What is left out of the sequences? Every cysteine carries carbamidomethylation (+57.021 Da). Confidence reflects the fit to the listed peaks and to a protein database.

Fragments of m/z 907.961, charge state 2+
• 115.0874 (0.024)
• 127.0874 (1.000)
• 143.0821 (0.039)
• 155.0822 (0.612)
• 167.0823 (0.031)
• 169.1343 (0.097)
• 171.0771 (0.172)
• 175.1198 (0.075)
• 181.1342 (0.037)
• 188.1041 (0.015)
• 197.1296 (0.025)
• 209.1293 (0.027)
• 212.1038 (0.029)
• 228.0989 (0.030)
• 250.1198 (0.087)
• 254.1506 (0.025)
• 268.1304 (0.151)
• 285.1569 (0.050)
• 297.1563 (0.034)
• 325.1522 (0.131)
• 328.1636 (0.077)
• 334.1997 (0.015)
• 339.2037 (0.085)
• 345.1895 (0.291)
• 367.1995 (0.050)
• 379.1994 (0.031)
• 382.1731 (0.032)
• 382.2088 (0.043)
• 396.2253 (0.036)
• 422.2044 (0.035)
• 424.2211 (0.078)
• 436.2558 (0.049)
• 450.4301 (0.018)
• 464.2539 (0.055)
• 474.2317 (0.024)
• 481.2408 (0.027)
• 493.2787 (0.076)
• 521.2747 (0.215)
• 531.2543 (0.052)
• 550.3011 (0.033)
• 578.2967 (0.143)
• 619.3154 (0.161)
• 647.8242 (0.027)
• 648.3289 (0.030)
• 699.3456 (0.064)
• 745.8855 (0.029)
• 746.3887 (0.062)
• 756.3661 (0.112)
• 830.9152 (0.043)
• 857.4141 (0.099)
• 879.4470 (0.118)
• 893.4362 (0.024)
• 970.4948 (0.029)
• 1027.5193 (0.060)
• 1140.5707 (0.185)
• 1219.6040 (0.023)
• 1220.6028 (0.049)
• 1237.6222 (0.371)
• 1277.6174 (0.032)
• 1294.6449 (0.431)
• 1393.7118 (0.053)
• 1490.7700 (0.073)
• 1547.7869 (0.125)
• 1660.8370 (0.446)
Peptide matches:
1. GPP[Oxidation]GPVGPP[Oxidation]GLTGPAGEP[Oxidation]GR: 75%
Fragment annotation: 127.0874 (a2+), 143.0821 (int(P[Oxidation]G-CO)), 155.0822 (b2+), 169.1343 (int(PV-CO)), 171.0771 (int(P[Oxidation]G)), 175.1198 (y1+), 197.1296 (int(PV)), 250.1198 (b3-H2O+), 254.1506 (int(GPV)), 268.1304 (b3+), 297.1563 (a4+), 325.1522 (b4+), 328.1636 (y3-NH3+), 345.1895 (y3+), 367.1995 (int(P[Oxidation]GPV)), 422.2044 (b5+), 424.2211 (int(P[Oxidation]GPVG)), 464.2539 (int(PP[Oxidation]GPV)), 474.2317 (y4+), 493.2787 (a6+), 521.2747 (b6+), 531.2543 (y5+), 550.3011 (a7+), 578.2967 (b7+), 619.3154 (y13++), 647.8242 (y14++), 648.3289 (y14++ iso1), 699.3456 (y7+), 745.8855 (y16++), 756.3661 (y8+), 830.9152 (y18++), 857.4141 (y9+), 879.4470 (y19++), 970.4948 (y10+), 1027.5193 (y11+), 1140.5707 (y12+), 1219.6040 (y13-H2O+), 1220.6028 (y13-NH3+), 1237.6222 (y13+), 1277.6174 (y14-NH3+), 1294.6449 (y14+), 1393.7118 (y15+), 1490.7700 (y16+), 1547.7869 (y17+), 1660.8370 (y18+)

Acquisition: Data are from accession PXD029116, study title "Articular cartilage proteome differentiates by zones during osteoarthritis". The biological material was derived from Homo sapiens. Proteomes of human articular cartilage were compared between superficial, middle and deep zones. Cartilage came from osteoarthritis patients and from normal donors. The design supports zone comparisons within the cartilage. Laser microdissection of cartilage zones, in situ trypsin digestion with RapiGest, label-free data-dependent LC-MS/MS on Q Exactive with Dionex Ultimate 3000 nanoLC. Recorded for this sample: material: articular cartilage; extract: deep zone. The peptides come from proteins digested with trypsin. Which instrument? Q Exactive.